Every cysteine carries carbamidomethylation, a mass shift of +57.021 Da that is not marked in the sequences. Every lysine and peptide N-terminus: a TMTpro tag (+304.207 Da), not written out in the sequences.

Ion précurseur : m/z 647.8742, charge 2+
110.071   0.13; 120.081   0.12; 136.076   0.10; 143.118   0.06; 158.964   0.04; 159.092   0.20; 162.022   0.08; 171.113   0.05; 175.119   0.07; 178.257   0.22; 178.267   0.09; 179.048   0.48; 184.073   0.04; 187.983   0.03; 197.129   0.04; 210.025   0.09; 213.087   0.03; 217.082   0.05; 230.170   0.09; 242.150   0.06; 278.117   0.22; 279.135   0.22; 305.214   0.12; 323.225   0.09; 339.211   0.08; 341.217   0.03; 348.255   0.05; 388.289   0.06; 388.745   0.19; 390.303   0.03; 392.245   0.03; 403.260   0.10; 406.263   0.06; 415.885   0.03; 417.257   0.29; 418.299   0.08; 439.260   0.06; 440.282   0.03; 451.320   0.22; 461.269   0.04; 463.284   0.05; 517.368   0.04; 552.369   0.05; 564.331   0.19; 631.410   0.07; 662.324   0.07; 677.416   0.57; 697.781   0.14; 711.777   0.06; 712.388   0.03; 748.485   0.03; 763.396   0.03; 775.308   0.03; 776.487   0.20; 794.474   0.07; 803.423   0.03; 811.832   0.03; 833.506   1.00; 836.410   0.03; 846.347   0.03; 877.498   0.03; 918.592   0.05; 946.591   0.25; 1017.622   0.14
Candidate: TTGLVGLAVC
Conf.: 99%
Modifications: only the fixed ones
Elemental formula: C50[13C]7H100N12[15N]2O17S
Theoretical neutral mass: 1293.7287 Da
Mass error: +4.0 ppm
Backbone bonds with an ion: 8 of 9
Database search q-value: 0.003
Species: Mus musculus
Precursor neutral mass: 1293.734 Da
Specificity: one end was not made by the enzyme
Order taken from the database: T2-G3
Annotation:
110.071   0.13 [?]; 120.081   0.12 [?]; 136.076   0.10 [?]; 143.118   0.06 [int GL-CO]; 158.964   0.04 [?]; 159.092   0.20 [?]; 162.022   0.08 [?]; 171.113   0.05 [int GL]; 175.119   0.07 [?]; 178.257   0.22 [?]; 178.267   0.09 [?]; 179.048   0.48 [y1]; 184.073   0.04 [?]; 187.983   0.03 [?]; 197.129   0.04 [?]; 210.025   0.09 [?]; 213.087   0.03 [?]; 217.082   0.05 [?]; 230.170   0.09 [?]; 242.150   0.06 [int GLA]; 278.117   0.22 [y2]; 279.135   0.22 [?]; 305.214   0.12 [intact tag]; 323.225   0.09 [?]; 339.211   0.08 [?]; 341.217   0.03 [int VGLA]; 348.255   0.05 [?]; 388.289   0.06 [?]; 388.745   0.19 [?]; 390.303   0.03 [?]; 392.245   0.03 [?]; 403.260   0.10 [?]; 406.263   0.06 [b1]; 415.885   0.03 [?]; 417.257   0.29 [?]; 418.299   0.08 [?]; 439.260   0.06 [?]; 440.282   0.03 [?]; 451.320   0.22 [?]; 461.269   0.04 [?]; 463.284   0.05 [?]; 517.368   0.04 [?]; 552.369   0.05 [?]; 564.331   0.19 [b3]; 631.410   0.07 [?]; 662.324   0.07 [?]; 677.416   0.57 [b4]; 697.781   0.14 [?]; 711.777   0.06 [?]; 712.388   0.03 [?]; 748.485   0.03 [a5]; 763.396   0.03 [?]; 775.308   0.03 [?]; 776.487   0.20 [b5]; 794.474   0.07 [?]; 803.423   0.03 [?]; 811.832   0.03 [?]; 833.506   1.00 [b6]; 836.410   0.03 [?]; 846.347   0.03 [?]; 877.498   0.03 [?]; 918.592   0.05 [a7]; 946.591   0.25 [b7]; 1017.622   0.14 [b8]

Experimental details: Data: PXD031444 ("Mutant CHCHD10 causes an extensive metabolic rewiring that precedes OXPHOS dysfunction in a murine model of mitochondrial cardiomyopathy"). The sample under study is from Mus musculus. Conditions of this sample: material: heart. Peptides were generated by digestion with trypsin. Fragmentation: HCD; instrument: Orbitrap Fusion Lumos.